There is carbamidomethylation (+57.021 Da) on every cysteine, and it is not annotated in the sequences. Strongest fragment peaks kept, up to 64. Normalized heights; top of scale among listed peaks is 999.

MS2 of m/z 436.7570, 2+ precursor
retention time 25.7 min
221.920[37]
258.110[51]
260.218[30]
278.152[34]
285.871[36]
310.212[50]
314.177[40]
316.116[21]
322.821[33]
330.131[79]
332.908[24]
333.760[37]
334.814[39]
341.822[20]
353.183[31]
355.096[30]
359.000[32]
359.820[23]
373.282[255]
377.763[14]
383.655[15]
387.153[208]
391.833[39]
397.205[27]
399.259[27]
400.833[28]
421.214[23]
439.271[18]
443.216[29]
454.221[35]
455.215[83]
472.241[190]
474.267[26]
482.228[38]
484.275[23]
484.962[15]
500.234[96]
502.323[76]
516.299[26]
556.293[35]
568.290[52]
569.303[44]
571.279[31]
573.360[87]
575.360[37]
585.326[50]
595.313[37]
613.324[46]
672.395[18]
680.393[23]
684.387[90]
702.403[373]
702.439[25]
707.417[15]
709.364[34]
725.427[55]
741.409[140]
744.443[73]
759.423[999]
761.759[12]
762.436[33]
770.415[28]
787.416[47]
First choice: LGEAELLK [99%]
Mods: none
Formula: C39H69N9O13
Calculated monoisotopic mass: 871.5015 Da
Mass error: -2.3 ppm
Bond coverage: 6 of 7
Protein: Lipoprotein (CCNA_03168, A0A0H3CE45)
Location: 65-72
Organism: Caulobacter vibrioides
Precursor neutral mass: 871.499 Da
Order taken from the database: L7-K8
Marked peaks:
ion	m/z
y3	373.28
y4	502.32
y5	573.36
y6	702.40
y7	759.42
b5	500.23
b6	613.32
y6-18	684.39
y7-18	741.41
b4-18	353.18
b5-18	482.23
b6-18	595.31
a5	472.24
a6	585.33
int GEA	258.11
int EAE	330.13
int GEAE	387.15
int EAEL	443.22

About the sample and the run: The sample under study is from Caulobacter vibrioides NA1000. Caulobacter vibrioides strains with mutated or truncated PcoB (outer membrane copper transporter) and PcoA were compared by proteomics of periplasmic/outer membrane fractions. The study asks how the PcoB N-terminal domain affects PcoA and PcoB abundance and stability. Conditions of this sample: strain: NA1000; medium: PYE. The peptides come from proteins digested with trypsin. For these measurements the instrument was timsTOF Pro.